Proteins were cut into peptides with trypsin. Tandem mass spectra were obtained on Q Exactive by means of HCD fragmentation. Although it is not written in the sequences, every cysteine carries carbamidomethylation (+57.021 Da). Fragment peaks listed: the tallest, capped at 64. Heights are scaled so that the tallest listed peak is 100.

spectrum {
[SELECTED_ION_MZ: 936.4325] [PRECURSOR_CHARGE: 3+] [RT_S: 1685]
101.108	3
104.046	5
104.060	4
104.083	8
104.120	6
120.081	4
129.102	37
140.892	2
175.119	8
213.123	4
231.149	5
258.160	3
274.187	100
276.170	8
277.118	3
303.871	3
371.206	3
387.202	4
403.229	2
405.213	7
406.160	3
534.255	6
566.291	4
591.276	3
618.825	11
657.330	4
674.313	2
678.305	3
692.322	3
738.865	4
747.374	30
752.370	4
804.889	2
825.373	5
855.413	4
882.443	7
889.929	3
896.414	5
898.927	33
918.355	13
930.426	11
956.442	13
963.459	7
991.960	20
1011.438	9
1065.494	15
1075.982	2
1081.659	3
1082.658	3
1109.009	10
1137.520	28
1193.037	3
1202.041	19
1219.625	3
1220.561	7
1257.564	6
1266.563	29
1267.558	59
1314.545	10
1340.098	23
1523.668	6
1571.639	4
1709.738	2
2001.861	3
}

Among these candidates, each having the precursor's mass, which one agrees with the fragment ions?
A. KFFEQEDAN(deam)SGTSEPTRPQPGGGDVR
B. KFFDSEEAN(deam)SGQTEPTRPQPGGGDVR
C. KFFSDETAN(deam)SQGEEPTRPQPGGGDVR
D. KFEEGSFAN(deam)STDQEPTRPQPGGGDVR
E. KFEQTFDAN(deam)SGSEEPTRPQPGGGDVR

D - KFEEGSFAN(deam)STDQEPTRPQPGGGDVR. The number of matched b and y ions is 12 for A, 12 for B, 12 for C, 29 for D and 15 for E.

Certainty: 0.99
Fragment ions: a1 (101.11); Imm-F (120.08); y1 (175.12); b2-H2O (258.16); y2 (274.19); b2 (276.17); int FE (277.12); y3-H2O (371.21); b3-H2O (387.20); b3 (405.21); int FEE (406.16); b4 (534.26); b5 (591.28); y12++ (618.83); y7 (657.33); b6 (678.31); y14-NH3++ (738.87); y14++ (747.37); y15++ (804.89); b7 (825.37); y16++ (855.41); y9 (882.44); y17-H2O++ (889.93); b8 (896.41); y17++ (898.93); p-H2O+++ (930.43); y18++ (956.44); y19++ (991.96); b9 (1011.44); y20++ (1065.49); b19++ (1075.98); y21++ (1109.01); y22++ (1137.52); y23-H2O++ (1193.04); y23++ (1202.04); y12-NH3 (1219.63); y24-H2O++ (1257.56); y24++ (1266.56); b24++ (1267.56); b12 (1314.55); y25++ (1340.10); b14 (1571.64)